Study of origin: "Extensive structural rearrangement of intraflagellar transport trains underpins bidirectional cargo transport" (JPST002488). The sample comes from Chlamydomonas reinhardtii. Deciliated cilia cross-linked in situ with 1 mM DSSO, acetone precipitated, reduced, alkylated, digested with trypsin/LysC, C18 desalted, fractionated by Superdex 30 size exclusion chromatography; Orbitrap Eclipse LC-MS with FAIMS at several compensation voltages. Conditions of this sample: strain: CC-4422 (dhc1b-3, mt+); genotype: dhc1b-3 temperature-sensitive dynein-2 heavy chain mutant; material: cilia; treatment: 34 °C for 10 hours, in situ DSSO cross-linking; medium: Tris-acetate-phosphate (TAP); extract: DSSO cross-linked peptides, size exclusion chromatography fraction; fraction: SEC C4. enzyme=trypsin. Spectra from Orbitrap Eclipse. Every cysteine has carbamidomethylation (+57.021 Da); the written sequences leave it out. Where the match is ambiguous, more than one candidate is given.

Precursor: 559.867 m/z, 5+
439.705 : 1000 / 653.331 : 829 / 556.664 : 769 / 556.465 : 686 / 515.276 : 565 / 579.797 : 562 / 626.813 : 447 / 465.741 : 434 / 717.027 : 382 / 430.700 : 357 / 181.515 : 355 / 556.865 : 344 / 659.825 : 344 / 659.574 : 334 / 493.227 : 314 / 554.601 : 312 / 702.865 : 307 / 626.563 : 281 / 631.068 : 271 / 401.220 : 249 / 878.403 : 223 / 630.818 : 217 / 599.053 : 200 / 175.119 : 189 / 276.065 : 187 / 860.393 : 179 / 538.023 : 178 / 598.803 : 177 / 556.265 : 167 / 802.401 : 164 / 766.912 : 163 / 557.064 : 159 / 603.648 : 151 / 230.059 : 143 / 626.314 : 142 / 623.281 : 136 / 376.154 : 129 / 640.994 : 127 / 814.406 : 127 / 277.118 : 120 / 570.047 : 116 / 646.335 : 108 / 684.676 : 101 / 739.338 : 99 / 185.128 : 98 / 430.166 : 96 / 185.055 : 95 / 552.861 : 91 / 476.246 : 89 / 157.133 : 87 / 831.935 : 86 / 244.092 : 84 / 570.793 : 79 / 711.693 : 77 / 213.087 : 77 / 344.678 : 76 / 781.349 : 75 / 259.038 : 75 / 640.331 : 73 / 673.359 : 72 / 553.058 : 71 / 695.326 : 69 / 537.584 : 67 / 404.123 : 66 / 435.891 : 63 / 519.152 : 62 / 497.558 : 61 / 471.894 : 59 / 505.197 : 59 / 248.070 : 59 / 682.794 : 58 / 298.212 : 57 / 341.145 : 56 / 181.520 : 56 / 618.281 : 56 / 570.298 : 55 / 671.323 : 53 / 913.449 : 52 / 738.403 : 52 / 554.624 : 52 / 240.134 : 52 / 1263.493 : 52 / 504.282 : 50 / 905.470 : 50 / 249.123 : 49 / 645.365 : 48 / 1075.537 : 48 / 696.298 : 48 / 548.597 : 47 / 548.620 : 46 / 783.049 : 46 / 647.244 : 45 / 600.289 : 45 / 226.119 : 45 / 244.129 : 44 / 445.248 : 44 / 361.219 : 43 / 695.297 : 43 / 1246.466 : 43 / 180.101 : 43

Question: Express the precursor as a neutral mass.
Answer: Taking the proton mass 1.00728 off the m/z and then multiplying by 5 gives 2794.299 Da.

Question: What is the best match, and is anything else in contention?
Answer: CDQDKPDQFEKVFEVELANRGDR
Assignment confidence: very high

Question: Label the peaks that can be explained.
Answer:
* 175.119 = y1
* 248.070 = a2
* 276.065 = b2
* 341.145 = int. PDQ
* 344.678 = y6++
* 401.220 = y7++
* 404.123 = b3
* 430.166 = b7++
* 435.891 = y11+++
* 465.741 = y8++
* 497.558 = b12+++
* 504.282 = int. FEKV
* 515.276 = y9++
* 519.152 = b4
* 554.624 = y14+++
* 556.265 = p-H2O^5
* 556.465 = p-NH3^5
* 556.664 = p-NH3^5 13C
* 556.865 = p-NH3^5 13C2
* 557.064 = p-NH3^5 13C3
* 570.793 = y10-H2O++
* 579.797 = y10++
* 600.289 = y5-NH3
* 603.648 = y15+++
* 646.335 = y16+++
* 647.244 = b5
* 653.331 = y11++
* 671.323 = y6-NH3
* 684.676 = y17+++
* 696.298 = b11++
* 702.865 = y12++
* 717.027 = y18+++
* 766.912 = y13++
* 913.449 = y8-NH3
* 1246.466 = b10-NH3
* 1263.493 = b10